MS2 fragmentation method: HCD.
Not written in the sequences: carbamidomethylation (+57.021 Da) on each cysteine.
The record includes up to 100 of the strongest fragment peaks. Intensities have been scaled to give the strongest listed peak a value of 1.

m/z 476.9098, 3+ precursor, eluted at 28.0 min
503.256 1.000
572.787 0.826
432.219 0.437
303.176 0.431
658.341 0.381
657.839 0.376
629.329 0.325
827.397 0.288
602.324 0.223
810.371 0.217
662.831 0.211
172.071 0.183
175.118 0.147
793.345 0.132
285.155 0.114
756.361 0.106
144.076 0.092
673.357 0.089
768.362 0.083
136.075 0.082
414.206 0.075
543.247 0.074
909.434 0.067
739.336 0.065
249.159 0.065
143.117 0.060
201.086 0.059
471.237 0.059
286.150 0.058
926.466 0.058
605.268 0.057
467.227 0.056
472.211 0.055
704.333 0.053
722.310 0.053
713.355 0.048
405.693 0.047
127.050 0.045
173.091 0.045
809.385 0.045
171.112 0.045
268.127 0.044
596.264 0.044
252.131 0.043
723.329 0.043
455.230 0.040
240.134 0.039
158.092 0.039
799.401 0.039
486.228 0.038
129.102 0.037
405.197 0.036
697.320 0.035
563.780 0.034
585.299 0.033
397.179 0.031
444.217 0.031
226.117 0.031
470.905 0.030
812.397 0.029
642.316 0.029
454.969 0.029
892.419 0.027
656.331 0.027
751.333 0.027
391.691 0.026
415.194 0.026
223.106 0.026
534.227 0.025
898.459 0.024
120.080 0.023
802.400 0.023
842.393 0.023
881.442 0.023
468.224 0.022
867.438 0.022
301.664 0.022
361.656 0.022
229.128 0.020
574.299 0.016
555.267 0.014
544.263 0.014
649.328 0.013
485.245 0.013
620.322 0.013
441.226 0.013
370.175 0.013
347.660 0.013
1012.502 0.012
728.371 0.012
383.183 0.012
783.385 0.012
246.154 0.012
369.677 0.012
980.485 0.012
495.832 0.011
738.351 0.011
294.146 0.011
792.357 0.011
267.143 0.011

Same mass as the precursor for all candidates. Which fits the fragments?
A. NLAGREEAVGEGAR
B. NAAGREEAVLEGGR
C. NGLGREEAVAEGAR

Candidate C. Compare the matched b and y ions: 6 for A, 2 for B and 20 for C.

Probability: 0.99
Peak assignments: internal-GL-CO 143.117; a2 144.076; y1-NH3 158.092; internal-GL 171.112; b2 172.071; internal-EA-CO 173.091; y1 175.118; internal-EA 201.086; y2-NH3 229.128; y2 246.154; y5++ 252.131; b3-H2O 267.143; b3-NH3 268.127; b3 285.155; y3-NH3 286.150; y6++ 301.664; y3 303.176; b7-H2O++ 369.677; b7-NH3++ 370.175; b8-H2O++ 405.197; b8-NH3++ 405.693; b8++ 414.206; y4-NH3 415.194; y4 432.219; p-H2O+++ 470.905; p-NH3+++ 471.237; internal-GREE 472.211; y5-H2O 485.245; y5-NH3 486.228; y5 503.256; b11-NH3++ 555.267; b11++ 563.780; y11++ 572.787; y6-NH3 585.299; y6 602.324; y12-H2O++ 620.322; y12++ 629.329; y13-NH3++ 649.328; y7-NH3 656.331; y13++ 657.839; y13++ iso1 658.341; y7 673.357; a7 728.371; b7-H2O 738.351; b7-NH3 739.336; b7 756.361; a8 799.401; y8 802.400; b8-H2O 809.385; b8-NH3 810.371; b8 827.397; b9-NH3 909.434; b9 926.466; b10-NH3 980.485